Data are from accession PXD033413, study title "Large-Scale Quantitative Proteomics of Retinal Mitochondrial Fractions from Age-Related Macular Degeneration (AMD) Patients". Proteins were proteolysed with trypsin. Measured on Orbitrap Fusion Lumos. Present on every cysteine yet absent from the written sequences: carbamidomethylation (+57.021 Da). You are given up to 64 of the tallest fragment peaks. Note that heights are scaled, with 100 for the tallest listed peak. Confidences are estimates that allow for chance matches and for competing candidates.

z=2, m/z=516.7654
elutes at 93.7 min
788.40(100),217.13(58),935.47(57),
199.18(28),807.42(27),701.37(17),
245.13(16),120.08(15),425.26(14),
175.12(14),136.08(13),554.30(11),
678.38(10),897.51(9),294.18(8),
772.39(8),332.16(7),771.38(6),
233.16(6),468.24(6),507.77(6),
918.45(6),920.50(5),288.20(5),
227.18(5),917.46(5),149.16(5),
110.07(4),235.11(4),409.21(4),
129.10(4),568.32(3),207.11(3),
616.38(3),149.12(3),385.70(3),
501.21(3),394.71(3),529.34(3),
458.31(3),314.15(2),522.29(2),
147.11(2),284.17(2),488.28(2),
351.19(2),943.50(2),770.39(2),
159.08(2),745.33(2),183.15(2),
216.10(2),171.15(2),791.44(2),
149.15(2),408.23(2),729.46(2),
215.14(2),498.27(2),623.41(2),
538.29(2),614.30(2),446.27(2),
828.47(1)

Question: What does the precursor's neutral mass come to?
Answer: 1031.516 Da, where the mass equals 2 times (m/z − 1.00728).

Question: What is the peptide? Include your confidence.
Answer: PFSFEHIR
Est. probability: 0.99

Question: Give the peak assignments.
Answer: y6 at 788.40, a2 at 217.13, y7 at 935.47, y5 at 701.37, b2 at 245.13, immonium F at 120.08, y3 at 425.26, y1 at 175.12, y4 at 554.30, b3 at 332.16, y6-NH3 at 771.38, y7++ at 468.24, precursor-H2O++ at 507.77, y7-NH3 at 918.45, y2 at 288.20, y7-H2O at 917.46, immonium H at 110.07, internal FS at 235.11, internal FS-CO at 207.11, y6-H2O++ at 385.70, internal SFEH at 501.21, y6++ at 394.71, b3-H2O at 314.15, y5++ at 351.19, y6-H2O at 770.39, b6 at 745.33, y3-NH3 at 408.23

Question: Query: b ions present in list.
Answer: b2, b3 and b6.